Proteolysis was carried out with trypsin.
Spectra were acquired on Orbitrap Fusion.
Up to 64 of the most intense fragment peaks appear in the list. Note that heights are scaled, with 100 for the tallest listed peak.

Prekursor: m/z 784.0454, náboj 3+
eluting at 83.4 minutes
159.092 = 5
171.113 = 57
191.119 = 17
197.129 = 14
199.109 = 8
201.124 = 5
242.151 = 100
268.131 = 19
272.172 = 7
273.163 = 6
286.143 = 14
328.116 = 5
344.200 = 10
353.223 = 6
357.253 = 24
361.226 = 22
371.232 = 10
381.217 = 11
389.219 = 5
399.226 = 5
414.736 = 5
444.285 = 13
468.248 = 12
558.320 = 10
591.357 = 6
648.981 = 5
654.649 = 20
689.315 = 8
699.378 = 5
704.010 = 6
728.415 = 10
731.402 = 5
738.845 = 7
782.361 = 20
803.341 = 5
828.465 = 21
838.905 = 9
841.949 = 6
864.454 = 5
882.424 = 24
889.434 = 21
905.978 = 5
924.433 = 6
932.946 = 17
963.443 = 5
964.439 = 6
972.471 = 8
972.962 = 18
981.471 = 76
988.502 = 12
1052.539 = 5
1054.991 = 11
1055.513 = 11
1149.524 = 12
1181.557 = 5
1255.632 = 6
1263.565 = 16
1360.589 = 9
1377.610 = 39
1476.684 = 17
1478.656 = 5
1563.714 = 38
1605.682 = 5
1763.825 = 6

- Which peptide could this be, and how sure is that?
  {"GIAFPTSISVNNC[+58.0055]VC[+58.0055]HFSPLK": 0.99}

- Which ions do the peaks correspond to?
  b2+ (171.113); internal PT (199.109); internal SI (201.124); b3+ (242.151); internal PTS-H2O (268.131); internal PTS (286.143); y3+ (357.253); a4+ (361.226); b4+ (389.219); internal PTSI (399.226); y4+ (444.285); y5+ (591.357); y11++ (689.315); y6+ (728.415); y12++ (738.845); y13++ (782.361); y14++ (838.905); y15++ (882.424); y7+ (889.434); y16-NH3++ (924.433); y16++ (932.946); y17-H2O++ (972.471); y17-NH3++ (972.962); y17++ (981.471); y8+ (988.502); y18++ (1054.991); y9+ (1149.524); y10+ (1263.565); y11-NH3+ (1360.589); y11+ (1377.610); y12+ (1476.684); y13+ (1563.714); b15-NH3+ (1605.682); y15+ (1763.825)

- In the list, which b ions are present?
  b2, b3 and b4.

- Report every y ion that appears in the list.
  y3, y4, y5, y6, y7, y8, y9, y10, y11, y12, y13, y14, y15, y16, y17 and y18.

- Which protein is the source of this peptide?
  Proliferation-associated protein 2G4 (Pa2g4, P50580), residues 73 to 93.

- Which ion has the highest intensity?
  The peak at m/z 242.151 comes from b3+, that is, the first 3 residues (GIA), charge 1+.